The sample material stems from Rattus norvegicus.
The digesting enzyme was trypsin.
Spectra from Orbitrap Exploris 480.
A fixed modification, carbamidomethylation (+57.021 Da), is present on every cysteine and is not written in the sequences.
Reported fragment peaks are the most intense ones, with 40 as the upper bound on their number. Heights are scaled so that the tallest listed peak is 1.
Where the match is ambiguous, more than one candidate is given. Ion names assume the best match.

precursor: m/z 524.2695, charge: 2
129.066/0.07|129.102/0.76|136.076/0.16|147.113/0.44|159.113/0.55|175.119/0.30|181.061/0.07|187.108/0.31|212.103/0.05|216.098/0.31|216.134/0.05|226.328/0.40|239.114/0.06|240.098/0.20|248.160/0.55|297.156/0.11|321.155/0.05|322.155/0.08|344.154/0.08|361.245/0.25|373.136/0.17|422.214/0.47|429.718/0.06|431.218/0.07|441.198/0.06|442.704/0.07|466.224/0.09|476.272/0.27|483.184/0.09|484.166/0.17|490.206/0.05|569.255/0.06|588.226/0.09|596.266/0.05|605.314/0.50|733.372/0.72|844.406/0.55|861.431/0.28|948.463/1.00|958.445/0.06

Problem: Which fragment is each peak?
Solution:
m/z 147.113: y1+
m/z 248.160: y2+
m/z 361.245: y3+
m/z 476.272: y4+
m/z 605.314: y5+
m/z 733.372: y6+
m/z 861.431: y7+
m/z 431.218: y7++
m/z 948.463: y8+
m/z 187.108: b2+
m/z 129.102: y1-H2O+
m/z 844.406: y7-NH3+
m/z 422.214: y7-H2O++
m/z 466.224: y8-NH3++
m/z 297.156: b3-H2O+
m/z 159.113: a2+
m/z 216.098: internal SQ
m/z 344.154: internal SQQ
m/z 373.136: internal QED

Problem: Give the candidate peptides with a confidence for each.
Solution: VSQQEDITK [confident, 99%]

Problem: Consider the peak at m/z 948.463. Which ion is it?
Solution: Peak at m/z 948.463, assigned y8+: the last 8 residues (SQQEDITK), charge 1+.